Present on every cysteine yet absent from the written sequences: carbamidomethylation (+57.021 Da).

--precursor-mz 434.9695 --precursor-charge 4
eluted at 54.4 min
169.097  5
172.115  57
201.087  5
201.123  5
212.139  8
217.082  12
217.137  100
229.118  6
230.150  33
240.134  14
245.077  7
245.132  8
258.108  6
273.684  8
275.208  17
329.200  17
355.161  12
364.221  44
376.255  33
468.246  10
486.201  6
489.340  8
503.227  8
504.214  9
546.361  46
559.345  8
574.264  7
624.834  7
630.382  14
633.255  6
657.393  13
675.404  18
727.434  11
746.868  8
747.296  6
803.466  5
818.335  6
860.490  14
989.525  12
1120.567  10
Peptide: MIDEKMEGGAEGLTKK
Reliability: 0.99
Modified residues: none; Precursor mass error: +0.3 ppm; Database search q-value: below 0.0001; From protein: Small ribosomal subunit protein uS2 (rpsB, Q5LRZ4); Neutral mass: 1735.849 Da
Peak labels:
169.097  5 [?]
172.115  57 [?]
201.087  5 [int. AE]
201.123  5 [int. ID-CO]
212.139  8 [int. TK-H2O]
217.082  12 [int. DE-CO]
217.137  100 [a2]
229.118  6 [int. ID]
230.150  33 [int. TK]
240.134  14 [?]
245.077  7 [int. DE]
245.132  8 [b2]
258.108  6 [int. GAE]
273.684  8 [y5²⁺]
275.208  17 [y2]
329.200  17 [y6-H2O²⁺]
355.161  12 [?]
364.221  44 [?]
376.255  33 [y3]
468.246  10 [?]
486.201  6 [?]
489.340  8 [y4]
503.227  8 [?]
504.214  9 [int. DEKM]
546.361  46 [y5]
559.345  8 [?]
574.264  7 [?]
624.834  7 [y12²⁺]
630.382  14 [?]
633.255  6 [?]
657.393  13 [y6-H2O]
675.404  18 [y6]
727.434  11 [?]
746.868  8 [y14²⁺]
747.296  6 [?]
803.466  5 [y8]
818.335  6 [?]
860.490  14 [y9]
989.525  12 [y10]
1120.567  10 [y11]

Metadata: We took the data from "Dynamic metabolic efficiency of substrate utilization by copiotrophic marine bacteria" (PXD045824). Species listed for the study: Alteromonas macleodii and Ruegeria pomeroyi DSS-3. Recorded for this sample: strain: DSS-3; material: cells; medium: glucose + acetate. enzyme=trypsin. Tandem mass spectra were obtained on Orbitrap Fusion.